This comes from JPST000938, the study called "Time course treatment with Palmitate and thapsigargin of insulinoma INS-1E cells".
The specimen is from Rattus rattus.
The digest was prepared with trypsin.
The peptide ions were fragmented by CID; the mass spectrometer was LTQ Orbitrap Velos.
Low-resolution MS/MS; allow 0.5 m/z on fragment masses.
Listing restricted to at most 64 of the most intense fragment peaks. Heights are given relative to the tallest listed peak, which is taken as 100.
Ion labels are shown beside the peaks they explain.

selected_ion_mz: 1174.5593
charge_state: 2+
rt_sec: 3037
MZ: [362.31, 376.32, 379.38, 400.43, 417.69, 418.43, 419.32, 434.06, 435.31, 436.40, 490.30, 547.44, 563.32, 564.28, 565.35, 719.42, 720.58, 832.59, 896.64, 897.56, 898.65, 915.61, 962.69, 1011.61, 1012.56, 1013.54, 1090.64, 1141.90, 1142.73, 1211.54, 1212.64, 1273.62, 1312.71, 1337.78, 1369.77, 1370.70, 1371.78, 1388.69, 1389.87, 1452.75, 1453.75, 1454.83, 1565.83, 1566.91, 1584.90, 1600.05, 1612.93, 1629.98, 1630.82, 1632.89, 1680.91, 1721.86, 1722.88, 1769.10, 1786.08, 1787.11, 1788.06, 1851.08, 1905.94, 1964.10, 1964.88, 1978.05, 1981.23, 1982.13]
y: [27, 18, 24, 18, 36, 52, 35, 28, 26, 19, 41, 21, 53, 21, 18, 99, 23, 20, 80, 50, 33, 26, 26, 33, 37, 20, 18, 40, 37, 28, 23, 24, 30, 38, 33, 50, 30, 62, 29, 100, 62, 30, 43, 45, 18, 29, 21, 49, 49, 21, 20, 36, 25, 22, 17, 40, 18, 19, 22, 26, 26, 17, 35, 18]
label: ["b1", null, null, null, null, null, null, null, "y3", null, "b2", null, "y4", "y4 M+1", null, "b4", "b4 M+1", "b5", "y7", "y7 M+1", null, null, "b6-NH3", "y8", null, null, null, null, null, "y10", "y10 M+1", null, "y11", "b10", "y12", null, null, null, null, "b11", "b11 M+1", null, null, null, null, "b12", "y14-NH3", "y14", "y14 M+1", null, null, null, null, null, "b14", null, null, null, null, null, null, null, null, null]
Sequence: [+304.2054]-GQNDLM[+15.9949]GTAEDFADQFLR
P(correct): 99%
Modifications: an iTRAQ 8-plex tag on the N-terminus and oxidation on M6 | Chemical formula: C93[13C]7H154N27[15N]O35S | Bonds covered: 12 of 17 | Protein match: Surfeit locus protein 1 (Surf4, A0A8L2UMZ7) | Residues: 5-22 | Neutral mass: 2347.104 Da